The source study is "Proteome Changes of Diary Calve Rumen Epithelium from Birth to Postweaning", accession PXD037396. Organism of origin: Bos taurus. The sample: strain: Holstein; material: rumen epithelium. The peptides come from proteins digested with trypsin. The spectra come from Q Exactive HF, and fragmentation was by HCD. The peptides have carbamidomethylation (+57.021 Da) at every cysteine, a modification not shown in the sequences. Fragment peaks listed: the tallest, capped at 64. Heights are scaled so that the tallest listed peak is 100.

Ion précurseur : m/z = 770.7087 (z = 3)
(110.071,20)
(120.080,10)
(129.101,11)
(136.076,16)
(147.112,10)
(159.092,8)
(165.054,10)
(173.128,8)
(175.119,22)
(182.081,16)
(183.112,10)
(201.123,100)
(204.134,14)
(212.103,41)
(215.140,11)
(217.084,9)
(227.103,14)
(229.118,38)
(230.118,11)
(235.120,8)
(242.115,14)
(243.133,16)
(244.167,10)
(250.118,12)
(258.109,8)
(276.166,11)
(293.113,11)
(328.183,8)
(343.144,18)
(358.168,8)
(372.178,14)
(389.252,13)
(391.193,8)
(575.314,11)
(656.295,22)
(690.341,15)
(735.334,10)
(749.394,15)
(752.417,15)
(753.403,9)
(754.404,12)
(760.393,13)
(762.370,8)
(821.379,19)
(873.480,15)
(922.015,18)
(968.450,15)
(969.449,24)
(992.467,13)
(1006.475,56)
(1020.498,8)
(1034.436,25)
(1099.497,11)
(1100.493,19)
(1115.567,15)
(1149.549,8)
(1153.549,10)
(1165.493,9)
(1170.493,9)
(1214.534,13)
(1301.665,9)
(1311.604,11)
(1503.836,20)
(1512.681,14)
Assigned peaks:
- 110.071: imm. H
- 129.101: y1-18
- 147.112: y1
- 201.123: a2
- 229.118: b2
- 328.183: b3
- 358.168: internal TQQ
- 372.178: internal LEE
- 575.314: y5
- 735.334: y6
- 1034.436: y9
- 1165.493: y10
- 1512.681: y13
Peptide candidates:
- DLVTQQLPHLMPSN(+0.98)CGLEEK (prob. 0.80)
Observed mass: 2309.104 Da